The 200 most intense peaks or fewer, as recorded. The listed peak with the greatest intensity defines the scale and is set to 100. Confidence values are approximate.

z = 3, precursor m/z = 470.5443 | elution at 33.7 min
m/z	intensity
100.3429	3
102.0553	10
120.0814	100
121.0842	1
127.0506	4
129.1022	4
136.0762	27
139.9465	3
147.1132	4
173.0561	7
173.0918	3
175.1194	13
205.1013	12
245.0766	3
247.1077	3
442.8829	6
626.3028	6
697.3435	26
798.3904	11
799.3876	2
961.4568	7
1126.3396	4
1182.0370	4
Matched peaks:
175.1194 → y1
626.3028 → y4
697.3435 → y5
798.3904 → y6
961.4568 → y7
173.0561 → internal GD
173.0918 → internal TA
245.0766 → internal DE
102.0553 → E immonium
120.0814 → F immonium
136.0762 → Y immonium
121.0842 → F immonium M+1
799.3876 → y6 M+1
First choice: FGDEYTAYC(cam)KR 99%
Modifications: carbamidomethylation on C9
Error: +2.1 ppm
Matched intensity: 83%
Backbone bonds with an ion: 5 of 10
Protein: Isoprenylcysteine carboxyl methyltransferase (HMPREF9195_01209, A0AA87TEY1)
Protein positions: 266-276
Residues whose order the peaks leave open: F1-E4, Y8-K10

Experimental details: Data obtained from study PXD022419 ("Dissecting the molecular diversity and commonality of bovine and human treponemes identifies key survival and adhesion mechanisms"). Sample details: material: cell pellet. Proteolysis was carried out with trypsin. The experiment used Q Exactive as its mass spectrometer.